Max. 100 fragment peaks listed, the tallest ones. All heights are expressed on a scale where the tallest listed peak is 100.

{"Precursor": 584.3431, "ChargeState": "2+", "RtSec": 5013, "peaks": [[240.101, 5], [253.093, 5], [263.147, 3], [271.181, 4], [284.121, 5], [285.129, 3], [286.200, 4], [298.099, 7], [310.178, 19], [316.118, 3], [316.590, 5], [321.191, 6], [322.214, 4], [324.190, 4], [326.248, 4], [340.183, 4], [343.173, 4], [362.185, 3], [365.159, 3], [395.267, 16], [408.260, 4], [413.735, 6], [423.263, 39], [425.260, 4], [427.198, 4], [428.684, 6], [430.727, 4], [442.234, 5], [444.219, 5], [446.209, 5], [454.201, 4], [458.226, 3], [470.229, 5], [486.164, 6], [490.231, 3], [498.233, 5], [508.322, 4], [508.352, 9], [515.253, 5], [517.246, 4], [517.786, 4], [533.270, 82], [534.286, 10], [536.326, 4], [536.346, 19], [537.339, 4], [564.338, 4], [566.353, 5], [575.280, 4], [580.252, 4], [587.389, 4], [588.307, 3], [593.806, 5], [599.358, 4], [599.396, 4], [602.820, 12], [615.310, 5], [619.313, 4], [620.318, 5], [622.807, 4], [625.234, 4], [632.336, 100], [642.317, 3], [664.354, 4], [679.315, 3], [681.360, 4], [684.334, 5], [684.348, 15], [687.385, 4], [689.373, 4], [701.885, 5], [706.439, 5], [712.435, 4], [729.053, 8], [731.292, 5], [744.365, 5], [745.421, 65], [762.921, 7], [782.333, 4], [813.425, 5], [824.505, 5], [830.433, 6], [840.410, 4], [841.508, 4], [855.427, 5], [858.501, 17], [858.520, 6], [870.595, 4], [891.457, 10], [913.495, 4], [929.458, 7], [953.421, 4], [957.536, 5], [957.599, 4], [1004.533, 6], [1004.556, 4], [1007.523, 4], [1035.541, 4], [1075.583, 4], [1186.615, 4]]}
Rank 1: [Glu->pyro-Glu]-EVVLLVATEGR - 75%
Precursor neutral mass: 1166.672 Da
Fragment annotation:
- 533.270: y5
- 632.336: y6 +V
- 745.421: y7 +L
- 858.501: y8 +L
- 310.178: b3 +[Glu->pyro-Glu]-EVV
- 423.263: b4 +L
- 536.346: b5 +L
- 706.439: b7 +VA
- 343.173: y3-H2O
- 444.219: y4-H2O
- 515.253: y5-H2O
- 615.310: y6-NH3
- 395.267: a4
- 508.352: a5

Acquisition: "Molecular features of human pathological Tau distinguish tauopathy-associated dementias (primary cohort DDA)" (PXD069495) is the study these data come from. Material from Homo sapiens was analysed. The proteins underwent trypsin digestion. Recorded on timsTOF Pro.